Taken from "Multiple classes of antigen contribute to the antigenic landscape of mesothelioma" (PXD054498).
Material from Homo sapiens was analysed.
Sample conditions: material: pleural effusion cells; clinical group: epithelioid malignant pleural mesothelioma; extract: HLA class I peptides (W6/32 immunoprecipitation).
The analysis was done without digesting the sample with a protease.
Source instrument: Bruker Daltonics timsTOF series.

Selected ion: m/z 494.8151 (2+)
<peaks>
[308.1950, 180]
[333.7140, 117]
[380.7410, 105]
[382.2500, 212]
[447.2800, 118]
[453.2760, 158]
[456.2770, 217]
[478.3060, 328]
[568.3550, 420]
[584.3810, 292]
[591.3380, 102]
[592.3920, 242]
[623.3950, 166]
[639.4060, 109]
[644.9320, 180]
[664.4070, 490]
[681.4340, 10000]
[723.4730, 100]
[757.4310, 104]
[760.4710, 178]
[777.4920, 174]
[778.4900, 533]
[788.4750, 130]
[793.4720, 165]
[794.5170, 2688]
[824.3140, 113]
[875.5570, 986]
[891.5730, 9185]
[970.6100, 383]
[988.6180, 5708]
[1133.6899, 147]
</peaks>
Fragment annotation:
584.3810 y5
681.4340 y6 +P
794.5170 y7 +L
891.5730 y8 +P
308.1950 b3 +PPL
664.4070 y6-NH3
777.4920 y7-NH3
988.6180 precursor
382.2500 PKR internal
592.3920 PLPKR internal
Candidate sequences: {"PPLPKRPAL": "fairly confident, 85%", "PPIPRPAKL": "doubtful, 10%"}
More than one sequence is compatible with the scan.
PTMs: none | Formula: C47H81N13O10 | Calculated monoisotopic mass: 987.6229 Da | Precursor mass error: -7.4 ppm | Explained intensity: 86% | Bonds covered: 4 of 8 | Protein: Muscleblind-like protein 1 (MBNL1, Q9NR56) | Order taken from the database: K5-L9